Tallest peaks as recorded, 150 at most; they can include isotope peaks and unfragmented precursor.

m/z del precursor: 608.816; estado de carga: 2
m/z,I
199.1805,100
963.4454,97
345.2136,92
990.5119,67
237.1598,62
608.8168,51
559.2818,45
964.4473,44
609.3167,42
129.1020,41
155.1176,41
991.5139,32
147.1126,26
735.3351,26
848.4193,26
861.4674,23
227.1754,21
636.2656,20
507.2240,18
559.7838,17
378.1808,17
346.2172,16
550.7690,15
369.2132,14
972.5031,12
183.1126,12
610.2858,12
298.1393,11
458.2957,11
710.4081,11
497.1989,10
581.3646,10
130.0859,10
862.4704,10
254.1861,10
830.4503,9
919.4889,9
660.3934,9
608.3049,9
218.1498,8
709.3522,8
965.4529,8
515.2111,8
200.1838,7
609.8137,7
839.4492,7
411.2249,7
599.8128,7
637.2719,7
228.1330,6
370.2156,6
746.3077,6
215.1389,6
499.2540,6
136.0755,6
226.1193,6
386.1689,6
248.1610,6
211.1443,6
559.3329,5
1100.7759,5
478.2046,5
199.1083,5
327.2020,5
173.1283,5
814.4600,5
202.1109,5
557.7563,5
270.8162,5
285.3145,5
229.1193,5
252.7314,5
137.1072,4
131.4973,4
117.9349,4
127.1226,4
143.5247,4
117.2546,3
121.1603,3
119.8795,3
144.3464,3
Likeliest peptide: (+26)-VKDLVEEC(cam)AK (fair, 80%)
Peak labels: 129.10 is y1-H2O | 130.09 is y1-NH3 | 147.11 is y1 | 218.15 is y2 | 237.16 is b2-NH3 | 254.19 is b2 | 369.21 is b3 | 370.22 is b3 isotope | 378.18 is y3 | 411.22 is b7-H2O^2+ | 507.22 is y4 | 581.36 is b5 | 599.81 is precursor-H2O^2+ | 608.82 is precursor^2+ | 609.32 is precursor^2+ isotope | 609.81 is precursor^2+ 2nd isotope | 636.27 is y5 | 637.27 is y5 isotope | 710.41 is b6 | 735.34 is y6 | 839.45 is b7 | 848.42 is y7 | 963.45 is y8 | 964.45 is y8 isotope | 965.45 is y8 2nd isotope

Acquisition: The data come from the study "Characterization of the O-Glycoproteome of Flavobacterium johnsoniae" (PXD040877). The sample was sourced from Flavobacterium johnsoniae UW101. The sample: strain: UW101; extract: SDS-PAGE gel bands, trypsin digest. Protease used: trypsin. Recorded on Orbitrap Fusion Lumos.